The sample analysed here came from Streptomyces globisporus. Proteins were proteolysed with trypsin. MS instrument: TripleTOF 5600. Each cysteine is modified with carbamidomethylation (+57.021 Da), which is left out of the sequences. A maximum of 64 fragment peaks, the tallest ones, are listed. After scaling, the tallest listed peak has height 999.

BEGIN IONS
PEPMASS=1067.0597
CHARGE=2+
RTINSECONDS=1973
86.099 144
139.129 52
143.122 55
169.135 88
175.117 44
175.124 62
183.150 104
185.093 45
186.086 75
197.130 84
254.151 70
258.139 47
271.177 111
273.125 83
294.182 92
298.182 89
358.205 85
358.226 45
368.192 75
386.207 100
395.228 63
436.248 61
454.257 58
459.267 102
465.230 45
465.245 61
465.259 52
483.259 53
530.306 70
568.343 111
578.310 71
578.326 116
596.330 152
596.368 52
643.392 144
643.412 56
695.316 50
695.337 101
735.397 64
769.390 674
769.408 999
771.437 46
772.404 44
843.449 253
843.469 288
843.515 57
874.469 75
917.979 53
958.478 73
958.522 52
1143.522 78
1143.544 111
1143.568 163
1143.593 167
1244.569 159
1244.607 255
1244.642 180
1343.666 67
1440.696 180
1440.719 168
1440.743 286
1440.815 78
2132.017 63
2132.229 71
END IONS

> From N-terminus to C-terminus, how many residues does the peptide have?
The peptide is 22 residues long.

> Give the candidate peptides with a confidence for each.
1. GAGLSPLPPVTGQDAELAGVQR: 99%

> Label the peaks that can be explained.
immonium L/I at 86.099, internal-PV-CO at 169.135, y1 at 175.117, internal-SP at 185.093, b3 at 186.086, internal-PV at 197.130, internal-PPV at 294.182, a5 at 358.205, b5-H2O at 368.192, b5 at 386.207, internal-SPLP at 395.228, y4 at 459.267, b6-H2O at 465.245, b6 at 483.259, y5 at 530.306, a7 at 568.343, b7-H2O at 578.326, b7 at 596.330, y6 at 643.392, y15++ at 769.408, y8 at 843.469, y17++ at 874.469, y18++ at 917.979, y9 at 958.478, y11 at 1143.568, y12 at 1244.607, y13 at 1343.666, y14 at 1440.743

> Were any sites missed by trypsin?
Missed cleavages: none.

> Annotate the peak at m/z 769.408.
The peak at m/z 769.408 is y15++: the last 15 residues (PPVTGQDAELAGVQR), charge 2+.